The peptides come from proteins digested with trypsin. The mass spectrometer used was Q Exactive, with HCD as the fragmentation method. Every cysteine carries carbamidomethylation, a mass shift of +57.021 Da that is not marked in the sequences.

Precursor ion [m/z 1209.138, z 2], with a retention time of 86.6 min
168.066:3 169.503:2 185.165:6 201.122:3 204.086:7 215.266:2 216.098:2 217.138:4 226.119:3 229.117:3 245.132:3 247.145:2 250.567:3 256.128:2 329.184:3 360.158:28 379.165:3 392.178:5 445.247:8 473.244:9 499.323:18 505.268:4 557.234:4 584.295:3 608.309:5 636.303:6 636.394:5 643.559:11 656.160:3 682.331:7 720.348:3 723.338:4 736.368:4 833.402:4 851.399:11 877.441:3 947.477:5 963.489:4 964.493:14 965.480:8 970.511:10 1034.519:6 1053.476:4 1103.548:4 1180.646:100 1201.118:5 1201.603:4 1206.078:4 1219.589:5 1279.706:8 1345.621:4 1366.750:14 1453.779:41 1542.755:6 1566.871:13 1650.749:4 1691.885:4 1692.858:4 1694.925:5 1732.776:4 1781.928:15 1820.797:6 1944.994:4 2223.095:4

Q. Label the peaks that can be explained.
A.
mz,ion
499.323,y5
970.511,y9
1180.646,y11 +PI
1279.706,y12 +V
1366.750,y13 +S
1453.779,y14 +S
1566.871,y15 +I
1694.925,y16 +Q
245.132,b2 +ML
360.158,b3 +D
473.244,b4 +L
636.303,b5 +Y
723.338,b6 +S
851.399,b7 +Q
201.122,y2-NH3
217.138,a2
445.247,a4
608.309,a5
216.098,int. SQ
229.117,int. LD
329.184,int. SQI
505.268,int. LDLY
682.331,int. PIGYNH

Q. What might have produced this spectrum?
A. MLDLYSQISSVPIGYNHPALAK - 99%

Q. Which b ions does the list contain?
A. b2, b3, b4, b5, b6 and b7.

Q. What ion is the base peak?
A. The ion at m/z 1180.646 is y11, corresponding to the last 11 residues (PIGYNHPALAK), charge 1+.

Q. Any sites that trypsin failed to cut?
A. Zero missed sites.

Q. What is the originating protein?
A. 4-aminobutyrate aminotransferase, mitochondrial (Abat, P61922), residues 93 to 114.